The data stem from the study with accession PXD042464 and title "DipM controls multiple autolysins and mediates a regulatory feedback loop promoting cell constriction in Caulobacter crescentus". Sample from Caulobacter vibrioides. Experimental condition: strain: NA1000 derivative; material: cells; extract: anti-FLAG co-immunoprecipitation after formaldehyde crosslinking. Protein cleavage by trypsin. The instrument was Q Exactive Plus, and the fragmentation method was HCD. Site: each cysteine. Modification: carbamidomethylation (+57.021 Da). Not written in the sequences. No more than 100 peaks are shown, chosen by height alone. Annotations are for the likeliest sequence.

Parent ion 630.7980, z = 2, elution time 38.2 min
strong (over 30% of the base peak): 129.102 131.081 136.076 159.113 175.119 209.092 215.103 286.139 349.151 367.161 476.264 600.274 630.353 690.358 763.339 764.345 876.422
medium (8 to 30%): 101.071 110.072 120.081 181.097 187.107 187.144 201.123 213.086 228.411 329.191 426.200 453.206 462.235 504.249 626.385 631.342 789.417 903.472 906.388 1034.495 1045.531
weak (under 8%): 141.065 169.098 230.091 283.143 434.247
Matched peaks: 120.081 [immonium F] | 136.076 [immonium Y] | 175.119 [y_1] | 209.092 [b_2-H2O] | 367.161 [b_4-H2O] | 453.206 [y_3] | 600.274 [y_4] | 763.339 [y_5] | 764.345 [y_5 M+1] | 876.422 [y_6] | 1034.495 [y_8]
Leading candidate: EPGTLYFYDR
Estimated probability: 0.99
Alternative assignments: none found
Modified residues: none | Chemical formula: C59H81N13O18 | Calculated mass: 1259.5823 Da | Mass error: -0.6 ppm | Intensity explained: 40% | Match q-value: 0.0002 | Source protein: Acylamino-acid-releasing enzyme (CCNA_03839, A0A0H3CEH6) | Location: 378-387 | Protein's organism: Caulobacter vibrioides | Residues whose order the peaks leave open: E1-P2, G3-T4, Y8-D9